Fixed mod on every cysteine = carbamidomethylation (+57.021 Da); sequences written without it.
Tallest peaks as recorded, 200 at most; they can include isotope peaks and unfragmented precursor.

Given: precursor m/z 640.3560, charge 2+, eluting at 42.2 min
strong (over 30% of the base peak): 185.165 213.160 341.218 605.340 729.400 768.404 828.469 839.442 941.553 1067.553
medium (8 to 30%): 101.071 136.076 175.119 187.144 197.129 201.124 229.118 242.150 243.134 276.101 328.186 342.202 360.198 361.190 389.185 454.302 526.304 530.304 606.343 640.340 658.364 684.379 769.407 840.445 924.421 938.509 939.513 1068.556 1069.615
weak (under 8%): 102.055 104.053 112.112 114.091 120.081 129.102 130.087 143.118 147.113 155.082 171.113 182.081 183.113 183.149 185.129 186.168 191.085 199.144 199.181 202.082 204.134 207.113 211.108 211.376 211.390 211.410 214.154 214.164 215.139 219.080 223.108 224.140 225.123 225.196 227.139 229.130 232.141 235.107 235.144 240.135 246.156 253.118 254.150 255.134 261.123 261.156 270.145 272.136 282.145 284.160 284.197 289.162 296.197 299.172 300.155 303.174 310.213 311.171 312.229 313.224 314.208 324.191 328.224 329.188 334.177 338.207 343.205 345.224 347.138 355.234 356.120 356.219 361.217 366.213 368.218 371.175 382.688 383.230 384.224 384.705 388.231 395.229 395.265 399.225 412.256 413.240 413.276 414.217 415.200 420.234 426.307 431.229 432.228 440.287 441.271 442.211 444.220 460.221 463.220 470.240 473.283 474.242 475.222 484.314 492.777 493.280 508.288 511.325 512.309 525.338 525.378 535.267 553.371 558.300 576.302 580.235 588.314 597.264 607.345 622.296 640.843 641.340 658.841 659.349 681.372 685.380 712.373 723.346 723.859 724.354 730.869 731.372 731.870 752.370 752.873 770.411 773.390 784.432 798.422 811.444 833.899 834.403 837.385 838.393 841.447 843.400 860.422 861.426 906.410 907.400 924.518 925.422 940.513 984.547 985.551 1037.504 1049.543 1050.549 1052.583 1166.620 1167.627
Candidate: IVEVAYPYVAR
Posterior probability: 0.99
Alternatives: none
Modifications: none
Elemental formula: C61H94N14O16
Precursor mass error: +0.2 ppm
Share of listed intensity explained: 48%
Cleavages seen: 10 of 10
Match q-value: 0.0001
Protein match: Uncharacterized protein slr1919 (slr1919, P73121)
Position in protein: 435-445
Organism: Synechocystis sp.
Fragment assignments: y1+ at 175.119, y2+ at 246.156, y3+ at 345.224, y4+ at 508.288, y5+ at 605.340, y5++ at 303.174, y6+ at 768.404, y6++ at 384.705, y7+ at 839.442, y8+ at 938.509, y9+ at 1067.553, y10+ at 1166.620, b2+ at 213.160, b3+ at 342.202, b4+ at 441.271, b5+ at 512.309, y2-NH3+ at 229.130, y5-NH3+ at 588.314, y9-H2O+ at 1049.543, b3-H2O+ at 324.191, a2+ at 185.165, a3+ at 314.208, a4+ at 413.276, a5+ at 484.314, int(VA-CO) at 143.118, int(VA) at 171.113, int(VE-CO) at 201.124, int(AY-CO) at 207.113, int(VE-H2O) at 211.108, int(VE) at 229.118, int(AY) at 235.107, int(YP) at 261.123, int(EVA-H2O) at 282.145, int(EVA) at 300.155, int(VEV) at 328.186, int(VAY) at 334.177, int(VEVA) at 399.225, int(VAYP) at 431.229, int(EVAY) at 463.220, immonium E at 102.055, immonium Y at 136.076, a2+ isotope at 186.168, b2+ isotope at 214.164, int(VEV) isotope at 329.188, b3+ isotope at 343.205, y5+ isotope at 606.343, y5+ 2nd isotope at 607.345, y6+ isotope at 769.407, y6+ 2nd isotope at 770.411, y7+ isotope at 840.445, y7+ 2nd isotope at 841.447, y8+ isotope at 939.513, y8+ 2nd isotope at 940.513, y9-H2O+ isotope at 1050.549, y9+ isotope at 1068.556, y10+ isotope at 1167.627

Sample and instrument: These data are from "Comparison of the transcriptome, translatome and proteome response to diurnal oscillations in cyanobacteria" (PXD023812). Sample organism: Synechocystis sp. PCC 6803 substr. GT-I. Recorded for this sample: strain: PCC 6803 substrain GT-I; material: cells; medium: BG-11; setting: turbidostat photobioreactor, artificial day-night light regime, 7% CO2. The peptides come from proteins digested with trypsin. Instrument used: Q Exactive HF. Fragmentation used: HCD.